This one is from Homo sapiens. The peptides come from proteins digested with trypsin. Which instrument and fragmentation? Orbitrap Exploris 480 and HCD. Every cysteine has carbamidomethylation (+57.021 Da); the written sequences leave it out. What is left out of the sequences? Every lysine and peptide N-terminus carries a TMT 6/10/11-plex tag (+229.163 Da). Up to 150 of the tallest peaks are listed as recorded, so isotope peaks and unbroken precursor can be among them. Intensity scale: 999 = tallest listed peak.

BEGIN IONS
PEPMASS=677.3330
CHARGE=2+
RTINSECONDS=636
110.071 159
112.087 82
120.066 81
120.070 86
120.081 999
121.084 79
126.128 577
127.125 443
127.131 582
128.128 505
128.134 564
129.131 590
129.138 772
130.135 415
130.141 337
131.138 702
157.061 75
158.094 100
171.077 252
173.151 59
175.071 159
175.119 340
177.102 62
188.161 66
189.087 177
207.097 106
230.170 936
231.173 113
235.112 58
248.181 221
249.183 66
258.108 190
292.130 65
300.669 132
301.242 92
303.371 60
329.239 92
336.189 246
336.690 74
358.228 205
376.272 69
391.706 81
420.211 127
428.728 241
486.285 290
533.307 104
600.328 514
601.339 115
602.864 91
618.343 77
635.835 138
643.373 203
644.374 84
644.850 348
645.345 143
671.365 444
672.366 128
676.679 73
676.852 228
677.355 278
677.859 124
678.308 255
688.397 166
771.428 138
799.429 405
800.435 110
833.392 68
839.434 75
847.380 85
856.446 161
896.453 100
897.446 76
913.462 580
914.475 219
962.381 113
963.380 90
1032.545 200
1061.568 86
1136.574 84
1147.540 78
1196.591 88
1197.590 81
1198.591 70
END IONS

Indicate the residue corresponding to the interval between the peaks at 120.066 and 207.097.
Gap of 87.031 observed, consistent with residue mass 87.032 for serine (S).

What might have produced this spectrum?
QQNAQGGFSST (very strong, 99%)

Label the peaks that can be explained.
y1 at 120.066; y2 at 207.097; b1 at 358.228; b2 at 486.285; b3 at 600.328; b4 at 671.365; b5 at 799.429; b6 at 856.446; b7 at 913.462; y2-H2O at 189.087; a4 at 643.373; a5 at 771.428; int(GFS) at 292.130; immonium F at 120.081; whole tag at 230.170; tag reporter at 126.128; tag reporter at 127.125; tag reporter at 127.131; tag reporter at 128.128; tag reporter at 128.134; tag reporter at 129.131; tag reporter at 129.138; tag reporter at 130.135; tag reporter at 130.141; tag reporter at 131.138; immonium F iso1 at 121.084; whole tag iso1 at 231.173; a4 iso1 at 644.374; b4 iso1 at 672.366; b5 iso1 at 800.435

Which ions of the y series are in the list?
y1 and y2.

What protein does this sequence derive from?
Pregnancy zone protein (PZP, P20742), residues 1247 to 1257; number of other genes with the same peptide: 1.

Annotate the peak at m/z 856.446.
m/z: 856.446 | Ion: b6 | Description: the first 6 residues (QQNAQG), charge 1+